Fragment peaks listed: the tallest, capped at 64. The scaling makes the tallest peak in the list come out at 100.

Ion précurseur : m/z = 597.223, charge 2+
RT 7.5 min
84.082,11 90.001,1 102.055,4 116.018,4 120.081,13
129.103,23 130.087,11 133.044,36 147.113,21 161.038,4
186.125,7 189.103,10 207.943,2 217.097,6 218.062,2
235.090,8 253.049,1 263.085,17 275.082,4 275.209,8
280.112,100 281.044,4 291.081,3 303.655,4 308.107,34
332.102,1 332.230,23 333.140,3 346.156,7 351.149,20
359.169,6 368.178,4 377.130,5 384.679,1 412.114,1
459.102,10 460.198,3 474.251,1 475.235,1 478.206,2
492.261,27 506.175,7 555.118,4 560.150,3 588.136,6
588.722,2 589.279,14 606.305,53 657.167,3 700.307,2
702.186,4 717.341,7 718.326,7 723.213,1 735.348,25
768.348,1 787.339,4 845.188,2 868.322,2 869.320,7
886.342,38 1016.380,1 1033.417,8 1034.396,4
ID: C(cam)FC(triox)ENC(cam)GKK (very likely, 90%)
Monoisotopic mass: 1192.4311 Da
Matched intensity: 81%
Bond coverage: 8 of 8
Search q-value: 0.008
From protein: Ubl carboxyl-terminal hydrolase 18 (USP18, Q9UMW8)
Taxon: Homo sapiens
Measured neutral mass: 1192.431 Da
Residues whose order the peaks leave open: none
Peak assignments:
84.082,11(immonium K-NH3) 90.001,1(none) 102.055,4(immonium E) 116.018,4(none) 120.081,13(immonium F)
129.103,23(y(1)-H2O) 130.087,11(y(1)-NH3) 133.044,36(a(1)) 147.113,21(y(1)) 161.038,4(none)
186.125,7(internal GK) 189.103,10(none) 207.943,2(none) 217.097,6(none) 218.062,2(internal C(cam)G)
235.090,8(none) 253.049,1(internal C(triox)E-CO) 263.085,17(none) 275.082,4(internal NC(cam)) 275.209,8(y(2))
280.112,100(a(2)) 281.044,4(internal C(triox)E) 291.081,3(none) 303.655,4(y(5)(2+)) 308.107,34(b(2))
332.102,1(internal NC(cam)G) 332.230,23(y(3)) 333.140,3(none) 346.156,7(internal C(cam)GK) 351.149,20(none)
359.169,6(y(6)-H2O(2+)) 368.178,4(y(6)(2+)) 377.130,5(none) 384.679,1(none) 412.114,1(none)
459.102,10(b(3)) 460.198,3(internal NC(cam)GK) 474.251,1(y(4)-H2O) 475.235,1(y(4)-NH3) 478.206,2(none)
492.261,27(y(4)) 506.175,7(none) 555.118,4(internal C(triox)ENC(cam)) 560.150,3(none) 588.136,6(none)
588.722,2(none) 589.279,14(y(5)-NH3) 606.305,53(y(5)) 657.167,3(none) 700.307,2(none)
702.186,4(b(5)) 717.341,7(y(6)-H2O) 718.326,7(y(6)-NH3) 723.213,1(none) 735.348,25(y(6))
768.348,1(none) 787.339,4(none) 845.188,2(b(6)-NH3) 868.322,2(none) 869.320,7(y(7)-NH3)
886.342,38(y(7)) 1016.380,1(y(8)-NH3) 1033.417,8(y(8)) 1034.396,4(none)

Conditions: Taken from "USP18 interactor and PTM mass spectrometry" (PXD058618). This sample is of Homo sapiens origin. The study asks which features make USP18 specific for deconjugating ISG15, by comparison with its inactive paralog USP41. For mass spectrometry, USP18 was expressed in HEK293T cells, pulled down by FLAG immunoprecipitation (with FLAG-tagged ISG15), and the USP18 gel band was analysed for interactors and post-translational modifications against a control pulldown. Experimental condition: strain: HEK293T; material: cells (immunoprecipitate gel band); extract: anti-FLAG immunoprecipitation. enzyme=trypsin. MS instrument: Q Exactive HF | fragmentation: HCD.